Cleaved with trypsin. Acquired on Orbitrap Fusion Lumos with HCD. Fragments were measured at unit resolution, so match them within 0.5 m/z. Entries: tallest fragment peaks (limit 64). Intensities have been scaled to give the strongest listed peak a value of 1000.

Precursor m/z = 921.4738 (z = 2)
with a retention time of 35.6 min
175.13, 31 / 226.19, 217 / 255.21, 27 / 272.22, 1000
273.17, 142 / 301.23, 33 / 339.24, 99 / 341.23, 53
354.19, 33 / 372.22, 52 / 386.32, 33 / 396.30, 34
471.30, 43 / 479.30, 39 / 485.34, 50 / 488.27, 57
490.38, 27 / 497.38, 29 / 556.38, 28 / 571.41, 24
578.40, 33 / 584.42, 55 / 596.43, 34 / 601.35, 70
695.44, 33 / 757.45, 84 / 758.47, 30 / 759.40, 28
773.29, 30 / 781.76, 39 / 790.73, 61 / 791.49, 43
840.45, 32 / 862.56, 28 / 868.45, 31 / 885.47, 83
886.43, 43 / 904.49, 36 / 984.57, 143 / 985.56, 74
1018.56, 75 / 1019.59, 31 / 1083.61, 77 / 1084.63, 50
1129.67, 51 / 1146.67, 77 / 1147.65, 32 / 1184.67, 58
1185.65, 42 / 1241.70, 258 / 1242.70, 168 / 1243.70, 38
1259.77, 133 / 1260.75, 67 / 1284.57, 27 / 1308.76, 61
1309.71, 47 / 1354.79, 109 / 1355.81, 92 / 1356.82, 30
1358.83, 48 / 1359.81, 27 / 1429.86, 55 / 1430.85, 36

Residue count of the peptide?
Residue count: 17.

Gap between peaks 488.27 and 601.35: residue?
Peak-to-peak difference 113.08; matches leucine or isoleucine (L/I), residue mass 113.08.

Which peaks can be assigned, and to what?
272.22 [y2], 1241.70 [y12], 1242.70 [y12 M+1], 984.57 [y9], 1354.79 [y13], 1355.81 [y13 M+1], 757.45 [y7], 885.47 [y8], 1083.61 [y10], 985.56 [y9 M+1], 601.35 [b5], 1184.67 [y11], 488.27 [b4], 1084.63 [y10 M+1], 471.30 [b4-NH3], 886.43 [y8 M+1], 1185.65 [y11 M+1], 840.45 [b8-H2O], 868.45 [y8-NH3], 175.13 [y1], 758.47 [y7 M+1], 759.40 [b7], 255.21 [y2-NH3], 571.41 [y5]

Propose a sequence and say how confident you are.
FDPQLGTVVQGEIADPR - 99%

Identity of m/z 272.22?
m/z 272.22 is y2: the last 2 residues (PR), charge 1+.